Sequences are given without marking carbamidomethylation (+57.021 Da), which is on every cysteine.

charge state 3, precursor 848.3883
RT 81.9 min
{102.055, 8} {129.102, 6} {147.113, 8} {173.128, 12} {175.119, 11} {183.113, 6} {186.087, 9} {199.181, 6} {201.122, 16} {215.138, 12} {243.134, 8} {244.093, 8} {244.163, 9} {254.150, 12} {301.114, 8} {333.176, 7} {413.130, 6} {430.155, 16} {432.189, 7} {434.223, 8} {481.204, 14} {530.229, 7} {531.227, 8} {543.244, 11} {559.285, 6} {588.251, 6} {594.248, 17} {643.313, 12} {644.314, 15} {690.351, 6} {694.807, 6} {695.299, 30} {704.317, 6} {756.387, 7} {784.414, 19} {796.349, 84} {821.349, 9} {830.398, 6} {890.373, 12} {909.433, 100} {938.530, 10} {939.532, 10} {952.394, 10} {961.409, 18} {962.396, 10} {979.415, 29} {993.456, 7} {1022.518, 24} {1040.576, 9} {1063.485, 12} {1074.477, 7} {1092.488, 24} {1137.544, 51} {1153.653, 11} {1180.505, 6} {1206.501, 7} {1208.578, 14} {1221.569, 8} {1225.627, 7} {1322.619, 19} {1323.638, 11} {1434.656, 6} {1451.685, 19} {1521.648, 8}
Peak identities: 102.055 [imm E], 129.102 [y_1-H2O+], 147.113 [y_1+], 173.128 [a_2+], 183.113 [b_2-H2O+], 186.087 [internal-NA], 201.122 [b_2+], 215.138 [internal-IT], 243.134 [internal-IE], 244.093 [internal-EN], 244.163 [a_3+], 254.150 [b_3-H2O+], 301.114 [internal-NAD], 333.176 [y_3+], 430.155 [internal-ENAD], 432.189 [b_4+], 434.223 [y_4+], 588.251 [b_6-H2O+], 594.248 [y_5+], 695.299 [y_6+], 796.349 [y_7+], 821.349 [b_8+], 890.373 [b_9-H2O+], 909.433 [y_8+], 961.409 [b_10-H2O+], 962.396 [b_10-NH3+], 979.415 [b_10+], 1022.518 [y_9+], 1074.477 [b_11-H2O+], 1092.488 [b_11+], 1137.544 [y_10+], 1208.578 [y_11+], 1322.619 [y_12+], 1434.656 [y_13-NH3+], 1451.685 [y_13+], 1521.648 [b_15+]
Rank 1: VTACSSSQSAIENADIITTCTADK
Certainty: high, 99%
Alternative assignments: none close
Chemical formula: C101H171N29O43S2
Theoretical neutral mass: 2542.1527 Da
Mass error: -3.8 ppm
Backbone bonds with an ion: 16 of 23
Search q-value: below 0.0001
Measured neutral mass: 2542.143 Da

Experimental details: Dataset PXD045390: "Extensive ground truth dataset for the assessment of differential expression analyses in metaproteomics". A ground-truth metaproteomics dataset built to benchmark statistical methods for differential protein abundance. Six microbes were grown in biological quadruplicate under one or two conditions (temperature, light, medium, or closely related strains) and their peptides were mixed at defined ratios into three background matrices (mouse feces, sterile corn root, gnotobiotic mouse feces), giving 13 mixes of different complexity in quadruplicate; pure cultures were also measured. Cleavage enzyme: trypsin. MS/MS on Orbitrap Exploris 480, fragmentation by HCD.